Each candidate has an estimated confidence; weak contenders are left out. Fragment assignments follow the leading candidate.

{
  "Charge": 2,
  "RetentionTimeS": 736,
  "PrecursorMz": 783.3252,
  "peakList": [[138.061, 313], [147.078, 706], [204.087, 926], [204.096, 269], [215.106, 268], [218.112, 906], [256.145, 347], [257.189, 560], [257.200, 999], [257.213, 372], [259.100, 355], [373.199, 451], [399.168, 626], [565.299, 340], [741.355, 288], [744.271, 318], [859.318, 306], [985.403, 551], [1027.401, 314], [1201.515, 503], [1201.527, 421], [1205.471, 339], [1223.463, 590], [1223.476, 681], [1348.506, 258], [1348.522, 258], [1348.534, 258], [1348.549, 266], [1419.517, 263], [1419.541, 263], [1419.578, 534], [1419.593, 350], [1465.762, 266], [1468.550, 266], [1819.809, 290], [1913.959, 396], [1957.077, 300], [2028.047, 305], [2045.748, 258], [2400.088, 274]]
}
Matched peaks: 147.08 -> y1; 218.11 -> y2; 1223.46 -> y10; 215.11 -> b2; 741.36 -> b6; 1201.52 -> b10; 1348.53 -> b11; 1419.58 -> b12; 1205.47 -> y10-H2O; 399.17 -> internal PWD
Peptide matches:
1. DVKPWDDETDM[Oxidation]AQ: 0.99
Monoisotopic mass: 1564.6352 Da
Precursor mass error: +0.4 ppm
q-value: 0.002
Protein: Elongation factor 1-delta (EEF1D, P29692)
Location: 201-213
Organism: Homo sapiens
Stretches of unproven order: D1-V2, P4-D6, D7-D10

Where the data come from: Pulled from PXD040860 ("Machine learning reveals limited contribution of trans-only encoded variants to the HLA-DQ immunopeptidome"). Taxonomy: Homo sapiens. The sample: run type: fraction series; strain: IHW09004; material: HLA-homozygous B lymphoblastoid cells; medium: RPMI with 15% fetal bovine serum and sodium pyruvate; extract: HLA-DQ-bound peptides (SPVL3 antibody affinity eluate); fraction: RP-HPLC fraction 19. Which protease was used? None; the peptides were measured undigested. The data come from TripleTOF 5600.